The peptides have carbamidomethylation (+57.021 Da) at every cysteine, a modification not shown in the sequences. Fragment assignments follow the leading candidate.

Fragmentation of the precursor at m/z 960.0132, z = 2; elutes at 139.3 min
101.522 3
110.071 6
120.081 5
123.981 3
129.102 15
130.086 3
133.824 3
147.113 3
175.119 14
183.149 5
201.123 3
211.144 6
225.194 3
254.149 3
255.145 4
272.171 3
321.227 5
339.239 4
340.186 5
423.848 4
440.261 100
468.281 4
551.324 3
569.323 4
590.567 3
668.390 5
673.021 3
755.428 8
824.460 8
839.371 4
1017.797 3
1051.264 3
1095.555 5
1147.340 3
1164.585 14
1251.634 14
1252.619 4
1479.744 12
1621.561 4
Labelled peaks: 175.119 y1, 183.149 int. PL-CO, 201.123 int. TV, 211.144 int. PL, 255.145 y2-NH3, 272.171 y2, 321.227 b3-H2O, 339.239 b3, 340.186 int. PLE, 440.261 y4, 468.281 b4, 551.324 b5-H2O, 569.323 b5, 668.390 b6, 755.428 b7, 824.460 y8, 1095.555 b10, 1251.634 y12
Call: KPLETVSPQDLGVDPAPR [0.99]
Elemental formula: C84H139N23O28 | Calculated mass: 1918.0160 Da | Error: -2.2 ppm | Share of listed intensity explained: 65% | Cleavages seen: 9 of 17 | Measured neutral mass: 1918.012 Da | Residues the ladder does not order: K1-L3, P8-D10, L11-D14, P15-A16

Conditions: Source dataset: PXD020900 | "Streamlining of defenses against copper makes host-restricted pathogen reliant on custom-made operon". The sample was prepared from Bordetella bronchiseptica. Experimental condition: material: cells; medium: Stainer-Scholte medium. Protease for the digest: trypsin. Acquisition instrument: Q Exactive.